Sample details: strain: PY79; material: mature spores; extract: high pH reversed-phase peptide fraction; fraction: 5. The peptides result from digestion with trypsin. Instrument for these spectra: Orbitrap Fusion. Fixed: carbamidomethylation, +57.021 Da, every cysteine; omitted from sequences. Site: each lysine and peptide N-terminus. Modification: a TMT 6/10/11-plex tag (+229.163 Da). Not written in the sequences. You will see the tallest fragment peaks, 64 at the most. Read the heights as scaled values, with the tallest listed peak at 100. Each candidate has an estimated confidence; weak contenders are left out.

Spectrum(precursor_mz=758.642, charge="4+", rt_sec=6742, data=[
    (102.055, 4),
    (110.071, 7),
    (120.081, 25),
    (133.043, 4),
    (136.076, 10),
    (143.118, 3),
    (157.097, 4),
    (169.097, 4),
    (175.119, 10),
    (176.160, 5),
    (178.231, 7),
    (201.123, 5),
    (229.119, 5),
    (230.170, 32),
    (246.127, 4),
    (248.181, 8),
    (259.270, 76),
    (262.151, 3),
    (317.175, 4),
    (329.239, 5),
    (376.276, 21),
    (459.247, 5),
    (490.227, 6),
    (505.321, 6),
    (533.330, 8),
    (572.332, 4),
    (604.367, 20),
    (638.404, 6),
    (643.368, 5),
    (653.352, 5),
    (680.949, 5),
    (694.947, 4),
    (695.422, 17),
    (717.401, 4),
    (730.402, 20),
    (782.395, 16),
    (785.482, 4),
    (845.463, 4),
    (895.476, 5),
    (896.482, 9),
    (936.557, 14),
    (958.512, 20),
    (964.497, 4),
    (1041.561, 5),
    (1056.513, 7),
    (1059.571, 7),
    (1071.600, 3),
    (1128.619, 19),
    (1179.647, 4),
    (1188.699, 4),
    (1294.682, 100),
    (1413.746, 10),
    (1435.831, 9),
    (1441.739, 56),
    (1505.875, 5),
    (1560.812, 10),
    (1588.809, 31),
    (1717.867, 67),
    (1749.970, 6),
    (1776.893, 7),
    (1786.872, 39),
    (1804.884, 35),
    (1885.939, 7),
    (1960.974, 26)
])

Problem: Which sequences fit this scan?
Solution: SFKDENDFFESVGIVESALFHR (99%)

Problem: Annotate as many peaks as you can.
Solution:
immonium E	102.055
immonium H	110.071
immonium F	120.081
internal-VG	157.097
y1	175.119
internal-VE-28	201.123
internal-VE	229.119
tag ion	230.170
y3	459.247
y4	572.332
y5	643.368
y6	730.402
b4	936.557
y8	958.512
y9	1071.600
y10	1128.619
b6	1179.647
b7	1294.682
a8	1413.746
b8	1441.739
a9	1560.812
b9	1588.809
a11	1776.893
b11-18	1786.872
b11	1804.884
b12-18	1885.939
b13	1960.974

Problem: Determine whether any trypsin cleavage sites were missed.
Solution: Yes; the enzyme missed 1, after K3.